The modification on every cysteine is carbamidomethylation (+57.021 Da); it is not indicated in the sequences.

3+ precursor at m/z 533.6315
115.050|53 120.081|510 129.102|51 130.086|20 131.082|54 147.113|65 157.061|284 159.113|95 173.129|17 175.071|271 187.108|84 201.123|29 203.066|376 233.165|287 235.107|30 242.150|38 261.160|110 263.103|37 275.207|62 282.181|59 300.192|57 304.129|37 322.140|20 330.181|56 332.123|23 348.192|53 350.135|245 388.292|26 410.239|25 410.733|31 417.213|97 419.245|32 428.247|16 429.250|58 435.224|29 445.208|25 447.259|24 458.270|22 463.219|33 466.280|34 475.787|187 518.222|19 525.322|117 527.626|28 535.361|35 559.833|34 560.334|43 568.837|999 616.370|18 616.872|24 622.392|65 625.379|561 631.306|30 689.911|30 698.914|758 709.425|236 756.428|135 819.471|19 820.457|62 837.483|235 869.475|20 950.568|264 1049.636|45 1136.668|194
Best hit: SDFISVLQSSFLKK
Conf.: very strong
Modified residues: none; Mass error: +0.7 ppm; Bond coverage: 13 of 13
Peak assignments: 568.837 y10++, 698.914 y12++, 625.379 y11++, 120.081 imm(F), 203.066 b2, 233.165 internal FI-CO, 175.071 a2, 950.568 y8, 350.135 b3, 709.425 y6, 837.483 y7, 1136.668 y10, 475.787 y8++, 756.428 y13++, 525.322 y9++, 261.160 internal FI, 159.113 internal SV-CO, 187.108 internal SV, 622.392 y5, 147.113 y1, 820.457 y7-NH3, 275.207 y2, 282.181 internal ISV-H2O, 300.192 internal ISV, 330.181 internal FIS-H2O, 348.192 internal FIS, 129.102 y1-H2O, 1049.636 y9, 560.334 y10-H2O++ 13C, 242.150 internal LQ, 263.103 internal DF, 535.361 y4, 466.280 y12+++, 559.833 y10-H2O++, 463.219 b4, 419.245 y7++, 410.733 y7-NH3++, 235.107 internal SF, 631.306 b6-H2O, 689.911 y12-H2O++, 201.123 internal IS, 435.224 a4, 527.626 precursor-H2O+++, 388.292 y3, 410.239 y7-H2O++, 445.208 b4-H2O, 447.259 internal FISV, 616.872 y11-NH3++, 332.123 b3-H2O, 130.086 y1-NH3, 322.140 a3, 819.471 y7-H2O, 616.370 y11-H2O++, 173.129 internal IS-CO

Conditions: Sample details: run type: standard. The data were collected using HCD fragmentation. The peptides are synthetic standards.